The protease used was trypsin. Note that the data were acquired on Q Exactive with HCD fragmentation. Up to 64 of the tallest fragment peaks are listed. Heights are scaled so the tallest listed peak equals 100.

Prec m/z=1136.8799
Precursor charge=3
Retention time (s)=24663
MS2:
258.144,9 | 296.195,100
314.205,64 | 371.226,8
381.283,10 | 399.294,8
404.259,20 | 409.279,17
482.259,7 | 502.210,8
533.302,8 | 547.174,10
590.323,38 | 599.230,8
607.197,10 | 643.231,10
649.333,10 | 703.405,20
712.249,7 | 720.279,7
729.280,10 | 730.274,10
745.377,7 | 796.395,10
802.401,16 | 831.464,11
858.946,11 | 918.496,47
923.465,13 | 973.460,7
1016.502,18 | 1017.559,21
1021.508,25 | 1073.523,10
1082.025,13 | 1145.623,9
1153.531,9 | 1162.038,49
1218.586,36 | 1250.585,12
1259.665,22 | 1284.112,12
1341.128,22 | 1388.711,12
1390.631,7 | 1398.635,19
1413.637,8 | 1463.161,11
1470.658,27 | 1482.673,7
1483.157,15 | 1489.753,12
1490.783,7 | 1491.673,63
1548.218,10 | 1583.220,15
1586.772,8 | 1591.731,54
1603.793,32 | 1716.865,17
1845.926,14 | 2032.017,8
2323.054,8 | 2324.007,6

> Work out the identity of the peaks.
m/z 404.259: y3 +TKR
m/z 533.302: y4 +E
m/z 590.323: y5 +G
m/z 703.405: y6 +L
m/z 831.464: y7 +Q
m/z 918.496: y8 +S
m/z 1017.559: y9 +V
m/z 1145.623: y10 +Q
m/z 1259.665: y11 +N
m/z 1388.711: y12 +E
m/z 1489.753: y13 +T
m/z 745.377: y13(2+)
m/z 1603.793: y14 +N
m/z 802.401: y14(2+)
m/z 1716.865: y15 +I
m/z 858.946: y15(2+)
m/z 1845.926: y16 +E
m/z 923.465: y16(2+)
m/z 2032.017: y17 +W
m/z 1016.502: y17(2+)
m/z 1082.025: y18(2+) +M
m/z 2323.054: y19 +C[Carbamidomethyl]
m/z 1162.038: y19(2+)
m/z 1218.586: y20(2+) +I
m/z 1284.112: y21(2+) +M
m/z 1341.128: y22(2+) +N
m/z 1398.635: y23(2+) +D
m/z 1463.161: y24(2+) +E
m/z 1491.673: y25(2+) +G
m/z 1548.218: y26(2+) +I
m/z 1591.731: y27(2+) +S
m/z 314.205: b3 +IIS
m/z 973.460: b9
m/z 1586.772: y14-NH3
m/z 1073.523: y18-NH3(2+)
m/z 1153.531: y19-NH3(2+)
m/z 1482.673: y25-H2O(2+)
m/z 1483.157: y25-NH3(2+)
m/z 1583.220: y27-NH3(2+)
m/z 296.195: b3-H2O
m/z 409.279: b4-H2O
m/z 258.144: int(SIG)
m/z 371.226: int(ISIG)
m/z 607.197: int(C[Carbamidomethyl]MWE)

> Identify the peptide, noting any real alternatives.
IISIGEDNMIC[Carbamidomethyl]MWEINTENQVSQLGETKR
P(correct): 0.99
Other contenders: none

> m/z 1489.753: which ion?
The annotation at m/z 1489.753 is y13, which stands for the last 13 residues (TENQVSQLGETKR), charge 1+.

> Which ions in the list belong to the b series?
b3 and b9.